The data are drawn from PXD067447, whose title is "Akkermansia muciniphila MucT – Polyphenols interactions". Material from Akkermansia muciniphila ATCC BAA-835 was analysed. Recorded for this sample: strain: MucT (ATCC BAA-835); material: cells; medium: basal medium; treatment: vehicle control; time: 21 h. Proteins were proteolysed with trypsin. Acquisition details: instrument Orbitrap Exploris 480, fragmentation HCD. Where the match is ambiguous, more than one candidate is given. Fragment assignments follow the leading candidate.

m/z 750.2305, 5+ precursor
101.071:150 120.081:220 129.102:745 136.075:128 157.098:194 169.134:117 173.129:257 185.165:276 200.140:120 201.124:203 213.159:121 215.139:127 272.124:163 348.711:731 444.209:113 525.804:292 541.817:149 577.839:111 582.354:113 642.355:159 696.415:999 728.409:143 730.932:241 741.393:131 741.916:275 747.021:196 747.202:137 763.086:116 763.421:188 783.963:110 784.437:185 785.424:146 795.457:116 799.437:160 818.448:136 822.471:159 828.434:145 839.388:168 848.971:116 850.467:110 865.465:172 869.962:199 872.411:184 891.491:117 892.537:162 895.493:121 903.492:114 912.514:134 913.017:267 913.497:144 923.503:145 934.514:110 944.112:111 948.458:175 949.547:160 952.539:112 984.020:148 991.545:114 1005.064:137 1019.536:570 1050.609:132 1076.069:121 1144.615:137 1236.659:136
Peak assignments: imm(Q) 101.071, a2+ 173.129, b2+ 201.124, y6++ 348.711, b4+ 444.209, y10++ 525.804, b10++ 577.839, y11++ 582.354, b11++ 642.355, y6+ 696.415, y14++ 730.932, b21+++ 763.086, b21+++ isotope 763.421, b14++ 783.963, y23+++ 784.437, y15++ 799.437, y16++ 848.971, y8+ 892.537, b17++ 912.514, y17++ 913.017, y9+ 949.547, b27+++ 952.539, y10+ 1050.609
Assignment: SLNEIKDKLLELGLSLGVQVDPSLLTGPVPQAKPR + a sodium ion in place of a proton (+21.982 Da) (site open) (low)
Precursor neutral mass: 3746.116 Da